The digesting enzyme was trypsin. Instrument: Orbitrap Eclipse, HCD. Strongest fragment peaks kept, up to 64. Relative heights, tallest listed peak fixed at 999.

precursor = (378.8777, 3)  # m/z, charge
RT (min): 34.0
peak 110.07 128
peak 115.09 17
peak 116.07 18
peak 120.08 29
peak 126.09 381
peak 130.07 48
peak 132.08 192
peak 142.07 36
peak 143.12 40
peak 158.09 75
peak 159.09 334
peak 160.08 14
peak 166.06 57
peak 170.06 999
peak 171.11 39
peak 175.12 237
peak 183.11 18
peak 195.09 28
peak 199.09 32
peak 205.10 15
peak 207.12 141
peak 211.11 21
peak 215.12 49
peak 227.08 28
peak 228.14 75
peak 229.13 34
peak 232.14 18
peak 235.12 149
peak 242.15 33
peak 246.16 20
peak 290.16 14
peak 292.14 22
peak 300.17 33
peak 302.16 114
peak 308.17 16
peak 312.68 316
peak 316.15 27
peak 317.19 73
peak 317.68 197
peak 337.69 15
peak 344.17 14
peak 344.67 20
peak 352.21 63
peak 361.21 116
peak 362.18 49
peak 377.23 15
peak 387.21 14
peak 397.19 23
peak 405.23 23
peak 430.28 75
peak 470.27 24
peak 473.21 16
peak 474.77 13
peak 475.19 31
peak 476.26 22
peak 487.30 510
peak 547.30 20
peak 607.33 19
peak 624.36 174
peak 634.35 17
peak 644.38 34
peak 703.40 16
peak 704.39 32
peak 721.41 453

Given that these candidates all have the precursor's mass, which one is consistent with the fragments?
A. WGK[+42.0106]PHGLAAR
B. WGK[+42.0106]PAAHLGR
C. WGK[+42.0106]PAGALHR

A, namely WGK[+42.0106]PHGLAAR. Ion matches (b and y): 10 for A, 7 for B and 6 for C.

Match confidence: near certain
Assignments: 175.12 -> y1 | 246.16 -> y2 | 317.19 -> y3 | 430.28 -> y4 | 487.30 -> y5 | 624.36 -> y6 | 312.68 -> y6++ | 721.41 -> y7 | 361.21 -> y7++ | 474.77 -> y9++ | 158.09 -> y1-NH3 | 229.13 -> y2-NH3 | 300.17 -> y3-NH3 | 470.27 -> y5-NH3 | 607.33 -> y6-NH3 | 704.39 -> y7-NH3 | 397.19 -> b3-NH3 | 316.15 -> b5-NH3++ | 344.17 -> b6-H2O++ | 344.67 -> b6-NH3++ | 171.11 -> GL internal | 195.09 -> HG internal | 207.12 -> PH-CO internal | 228.14 -> GK[+42.0106] internal | 235.12 -> PH internal | 242.15 -> GLA internal | 292.14 -> PHG internal | 308.17 -> HGL internal | 405.23 -> K[+42.0106]PH internal | 476.26 -> PHGLA internal | 547.30 -> PHGLAA internal | 110.07 -> imm. H | 126.09 -> imm. K(ac)-NH3 | 143.12 -> imm. K(ac) | 159.09 -> imm. W